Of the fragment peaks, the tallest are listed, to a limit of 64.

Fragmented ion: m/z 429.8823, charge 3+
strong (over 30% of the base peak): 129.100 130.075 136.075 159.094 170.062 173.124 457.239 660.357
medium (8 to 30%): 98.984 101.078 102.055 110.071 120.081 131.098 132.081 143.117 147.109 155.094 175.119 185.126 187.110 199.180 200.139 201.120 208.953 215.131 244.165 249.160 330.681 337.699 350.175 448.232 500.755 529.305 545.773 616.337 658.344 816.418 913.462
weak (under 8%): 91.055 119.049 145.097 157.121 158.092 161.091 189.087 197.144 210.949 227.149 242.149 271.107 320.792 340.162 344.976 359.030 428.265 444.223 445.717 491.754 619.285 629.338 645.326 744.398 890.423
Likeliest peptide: WTSPGTEERPK [secure, 99%]
PTMs: none; Precursor mass error: -0.3 ppm; Intensity explained: 30%; Backbone bonds with an ion: 6 of 10; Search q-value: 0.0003; Neutral mass: 1286.625 Da; Order taken from the database: W1-T2, G5-T6, E8-R9, P10-K11
What each peak is:
129.100 y1-H2O
159.094 Imm-W
457.239 y8++
102.055 Imm-E
816.418 y7
529.305 y4
500.755 y9++
448.232 y8-H2O++
913.462 y8
244.165 y2
658.344 y5
491.754 y9-H2O++

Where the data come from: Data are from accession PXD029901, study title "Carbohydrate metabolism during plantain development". Derived from Musa AAB Group. Sample conditions: material: fruit pulp; extract: phenol extraction, ammonium acetate precipitation, tryptic digest. The sample was digested using trypsin. Note that the instrument was Q Exactive.